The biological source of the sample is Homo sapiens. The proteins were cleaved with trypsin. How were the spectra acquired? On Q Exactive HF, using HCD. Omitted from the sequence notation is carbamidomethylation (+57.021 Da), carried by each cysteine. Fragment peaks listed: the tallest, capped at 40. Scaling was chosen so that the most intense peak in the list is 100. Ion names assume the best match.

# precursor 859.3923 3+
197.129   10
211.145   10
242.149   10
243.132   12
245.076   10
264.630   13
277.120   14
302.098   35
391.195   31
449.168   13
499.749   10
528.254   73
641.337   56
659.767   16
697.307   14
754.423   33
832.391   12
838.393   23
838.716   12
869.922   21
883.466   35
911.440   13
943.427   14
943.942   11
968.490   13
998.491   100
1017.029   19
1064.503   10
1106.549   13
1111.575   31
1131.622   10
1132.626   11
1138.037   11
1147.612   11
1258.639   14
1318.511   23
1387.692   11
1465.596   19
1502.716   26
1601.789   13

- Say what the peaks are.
  - 391.195: y3 +SER
- 528.254: y4 +H
- 264.630: y4 2+
- 641.337: y5 +L
- 754.423: y6 +L
- 883.466: y7 +E
- 998.491: y8 +D
- 499.749: y8 2+
- 1111.575: y9 +I
- 1258.639: y10 +F
- 1387.692: y11 +E
- 1502.716: y12 +D
- 1601.789: y13 +V
- 869.922: y14 2+ +H
- 1064.503: y17 2+ +ELM[+15.9949]
- 1138.037: y18 2+ +F
- 302.098: b3 +N[+0.9840]GE
- 449.168: b4 +F
- 659.767: b11 2+
- 1465.596: b12 +F
- 243.132: int(EL)
- 245.076: int(DE)
- 277.120: int(EF)

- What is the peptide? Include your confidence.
  N[+0.9840]GEFELM[+15.9949]HVDEFIDELLHSER (prob. 95%)

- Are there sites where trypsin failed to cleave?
  None were missed.

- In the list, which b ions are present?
  b3, b4, b11 and b12.

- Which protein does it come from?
  Pre-mRNA-splicing factor 38A (PRPF38A, Q8NAV1), residues 136 to 156.